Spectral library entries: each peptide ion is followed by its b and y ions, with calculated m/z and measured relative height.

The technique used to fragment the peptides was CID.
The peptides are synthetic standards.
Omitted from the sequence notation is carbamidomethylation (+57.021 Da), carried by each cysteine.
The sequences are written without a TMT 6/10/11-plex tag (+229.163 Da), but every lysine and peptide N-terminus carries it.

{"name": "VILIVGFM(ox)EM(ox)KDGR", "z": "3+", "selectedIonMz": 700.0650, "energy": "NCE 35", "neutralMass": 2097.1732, "ions": {"971.65": [461, "b7"], "962.54": [77, "b13(2+)"], "934.03": [999, "b12(2+)"], "885.48": [230, "y13(2+)"], "824.58": [154, "b6"], "772.39": [77, "y11(2+)"], "767.56": [230, "b5"], "668.49": [307, "b4"], "666.32": [77, "y9(2+)"], "555.41": [154, "b3"], "442.32": [154, "b2"], "426.23": [77, "y5(2+)"], "329.24": [154, "b1"], "232.14": [461, "y2"]}}

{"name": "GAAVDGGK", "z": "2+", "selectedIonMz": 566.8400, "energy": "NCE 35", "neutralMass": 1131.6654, "ions": {"846.49": [60, "y7"], "775.45": [160, "y6"], "757.40": [30, "b7"], "704.41": [130, "y5"], "700.38": [50, "b6"], "643.36": [909, "b5"], "605.35": [220, "y4"], "528.33": [180, "b4"], "490.32": [999, "y3"], "433.30": [60, "y2"], "429.27": [220, "b3"], "376.28": [90, "y1"], "358.23": [110, "b2"], "303.18": [60, "y4(2+)"], "287.19": [50, "b1"]}}

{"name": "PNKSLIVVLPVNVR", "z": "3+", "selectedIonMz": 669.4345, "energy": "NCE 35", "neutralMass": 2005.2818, "ions": {"1422.94": [20, "b9"], "1210.79": [20, "b7"], "1208.77": [30, "y11"], "1121.74": [30, "y10"], "1111.72": [20, "b6"], "1008.66": [210, "y9"], "998.64": [30, "b5"], "916.59": [80, "b13(2+)"], "895.57": [320, "y8"], "885.56": [20, "b4"], "867.06": [40, "b12(2+)"], "840.54": [30, "y13(2+)"], "810.04": [30, "b11(2+)"], "798.52": [40, "b3"], "796.50": [270, "y7"], "783.52": [30, "y12(2+)"], "711.98": [490, "b9(2+)"], "697.44": [220, "y6"], "655.43": [679, "b8(2+)"], "605.90": [999, "b7(2+)"], "584.35": [420, "y5"], "561.37": [10, "y10(2+)"], "556.37": [799, "b6(2+)"], "499.82": [679, "b5(2+)"], "487.30": [20, "y4"], "443.28": [210, "b4(2+)"], "441.27": [20, "b2"], "399.77": [80, "b3(2+)"], "274.19": [10, "y2"]}}

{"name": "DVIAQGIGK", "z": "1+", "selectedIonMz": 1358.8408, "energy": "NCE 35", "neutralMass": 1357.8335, "ions": {"1014.65": [999, "y8"], "983.57": [210, "b8"], "926.55": [529, "b7"], "915.58": [210, "y7"], "813.47": [529, "b6"], "802.50": [509, "y6"], "756.45": [320, "b5"], "731.46": [150, "y5"], "628.39": [210, "b4"], "603.40": [320, "y4"], "557.35": [210, "b3"], "546.38": [70, "y3"], "444.27": [110, "b2"], "433.30": [180, "y2"]}}

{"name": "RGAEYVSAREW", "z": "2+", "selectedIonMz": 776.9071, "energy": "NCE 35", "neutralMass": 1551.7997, "ions": {"1167.54": [622, "y10"], "1110.52": [65, "y9"], "1063.57": [98, "b8"], "1039.48": [49, "y8"], "992.54": [65, "b7"], "910.44": [622, "y7"], "905.50": [131, "b6"], "806.44": [82, "b5"], "747.38": [475, "y6"], "674.86": [999, "b10(2+)"], "648.31": [98, "y5"], "643.37": [540, "b4"], "610.34": [802, "b9(2+)"], "584.28": [33, "y10(2+)"], "561.28": [82, "y4"], "555.76": [33, "y9(2+)"], "532.29": [115, "b8(2+)"], "520.25": [16, "y8(2+)"], "514.33": [98, "b3"], "496.77": [82, "b7(2+)"], "490.24": [49, "y3"], "453.26": [33, "b6(2+)"], "443.29": [49, "b2"], "403.72": [33, "b5(2+)"], "386.27": [213, "b1"], "334.14": [16, "y2"]}}

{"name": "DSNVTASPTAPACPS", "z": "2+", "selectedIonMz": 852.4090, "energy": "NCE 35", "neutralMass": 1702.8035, "ions": {"1501.72": [170, "b13"], "1341.68": [50, "b12"], "1173.59": [999, "b10"], "1102.56": [80, "b9"], "1059.48": [50, "y11"], "958.43": [20, "y10"], "904.46": [370, "b7"], "887.39": [270, "y9"], "817.43": [300, "b6"], "800.36": [330, "y8"], "746.39": [30, "b5"], "645.34": [60, "b4"], "602.26": [70, "y6"], "531.22": [689, "y5"], "363.13": [60, "y3"], "345.20": [20, "b1"]}}